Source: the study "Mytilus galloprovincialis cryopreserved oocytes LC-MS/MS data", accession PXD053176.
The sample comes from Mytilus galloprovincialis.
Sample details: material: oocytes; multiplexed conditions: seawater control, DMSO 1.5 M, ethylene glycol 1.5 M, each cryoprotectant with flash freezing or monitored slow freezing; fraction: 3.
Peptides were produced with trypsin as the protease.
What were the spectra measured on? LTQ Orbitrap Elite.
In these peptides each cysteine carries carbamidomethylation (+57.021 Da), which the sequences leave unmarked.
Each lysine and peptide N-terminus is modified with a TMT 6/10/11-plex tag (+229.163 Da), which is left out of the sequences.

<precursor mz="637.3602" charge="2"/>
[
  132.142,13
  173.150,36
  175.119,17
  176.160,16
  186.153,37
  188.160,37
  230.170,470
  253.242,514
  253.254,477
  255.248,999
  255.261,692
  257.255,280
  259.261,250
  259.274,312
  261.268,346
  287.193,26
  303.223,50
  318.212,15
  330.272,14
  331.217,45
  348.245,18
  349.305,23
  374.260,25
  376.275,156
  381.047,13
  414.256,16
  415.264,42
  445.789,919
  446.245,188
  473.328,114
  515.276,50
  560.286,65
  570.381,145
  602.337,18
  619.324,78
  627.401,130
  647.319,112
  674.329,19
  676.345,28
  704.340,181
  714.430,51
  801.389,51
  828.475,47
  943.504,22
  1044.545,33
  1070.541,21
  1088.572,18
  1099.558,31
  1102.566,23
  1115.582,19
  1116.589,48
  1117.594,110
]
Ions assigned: 376.275: y1 | 473.328: y2 | 570.381: y3 | 627.401: y4 | 714.430: y5 | 828.475: y6 | 943.504: y7 | 331.217: b1 | 446.245: b2 | 560.286: b3 | 647.319: b4 | 704.340: b5 | 801.389: b6 | 303.223: a1 | 619.324: a4 | 676.345: a5 | 230.170: tag ion
Top candidate: TDNSGPPK
ID confidence: confident
Elemental formula: C49[13C]8H94N12[15N]2O18
Calculated monoisotopic mass: 1272.7080 Da
Explained intensity: 26%
Bonds covered: 7 of 7
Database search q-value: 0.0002
Protein match: Glycoside hydrolase family 38 N-terminal domain-containing protein (MGAL_10B019264, A0A8B6DJW8)
Location: 266-273